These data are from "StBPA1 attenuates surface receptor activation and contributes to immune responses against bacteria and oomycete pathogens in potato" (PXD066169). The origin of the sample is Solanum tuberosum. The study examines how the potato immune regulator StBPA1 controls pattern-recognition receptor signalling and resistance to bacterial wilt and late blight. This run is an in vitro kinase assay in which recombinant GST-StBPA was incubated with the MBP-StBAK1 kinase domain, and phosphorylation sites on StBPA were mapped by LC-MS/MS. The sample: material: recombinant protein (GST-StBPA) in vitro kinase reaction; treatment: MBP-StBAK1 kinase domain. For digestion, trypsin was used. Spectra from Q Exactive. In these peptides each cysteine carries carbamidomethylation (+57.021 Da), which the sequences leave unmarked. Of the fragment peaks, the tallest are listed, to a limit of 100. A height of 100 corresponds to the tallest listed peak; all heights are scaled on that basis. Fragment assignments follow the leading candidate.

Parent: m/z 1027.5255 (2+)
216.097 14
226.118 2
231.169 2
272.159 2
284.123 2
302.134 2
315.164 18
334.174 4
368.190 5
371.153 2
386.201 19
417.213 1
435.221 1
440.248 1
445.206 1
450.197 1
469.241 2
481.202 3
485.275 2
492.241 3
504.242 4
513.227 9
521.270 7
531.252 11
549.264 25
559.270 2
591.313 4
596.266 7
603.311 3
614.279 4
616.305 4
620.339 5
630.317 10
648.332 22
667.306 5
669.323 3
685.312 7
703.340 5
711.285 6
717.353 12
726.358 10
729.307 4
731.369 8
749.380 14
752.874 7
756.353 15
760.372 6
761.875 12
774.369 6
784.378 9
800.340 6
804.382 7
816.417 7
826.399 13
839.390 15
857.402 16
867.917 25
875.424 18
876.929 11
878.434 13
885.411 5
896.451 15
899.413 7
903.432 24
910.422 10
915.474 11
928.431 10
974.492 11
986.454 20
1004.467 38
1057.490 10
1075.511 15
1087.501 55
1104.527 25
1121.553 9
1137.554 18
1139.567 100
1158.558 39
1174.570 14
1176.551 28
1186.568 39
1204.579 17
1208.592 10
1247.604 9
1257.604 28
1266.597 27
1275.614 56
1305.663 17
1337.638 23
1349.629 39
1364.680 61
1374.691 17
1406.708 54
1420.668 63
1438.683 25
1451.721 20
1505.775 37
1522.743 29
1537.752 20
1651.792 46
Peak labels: y2 +VL = 231.169, y9 = 915.474, y12 +FKD = 1305.663, y13 +T = 1406.708, y14 +V = 1505.775, b2 +SQ = 216.097, b3 +V = 315.164, b4 +A = 386.201, b5 +Y = 549.264, b6 +V = 648.332, b7 +T = 749.380, b8 +F = 896.451, b10 +KD = 1139.567, b12 +PQ = 1364.680, b13 +S = 1451.721, b13++ = 726.358, b14 +A = 1522.743, b14++ = 761.875, b15 +E = 1651.792, b15++ = 826.399, b16++ +T = 876.929, b4-H2O = 368.190, b5-H2O = 531.252, b6-H2O = 630.317, b7-H2O = 731.369, b8-H2O = 878.434, b10-H2O = 1121.553, b13-H2O++ = 717.353, b14-H2O++ = 752.874, b16-H2O++ = 867.917, b17-H2O++ = 903.432, a5 = 521.270, a6 = 620.339, int PQ = 226.118, int TAV = 272.159, int AET-H2O = 284.123, int AET = 302.134, int VAY = 334.174, int AYVT = 435.221, int KDPQ = 469.241, int TFKD = 492.241, int PQSAE = 513.227, int PQSAET = 614.279
Candidate sequences:
1. SQVAYVTFKDPQSAETAVL | 0.99
PTMs: none; Intensity explained: 46%; Precursor neutral mass: 2053.036 Da; Termini: one end was not made by the enzyme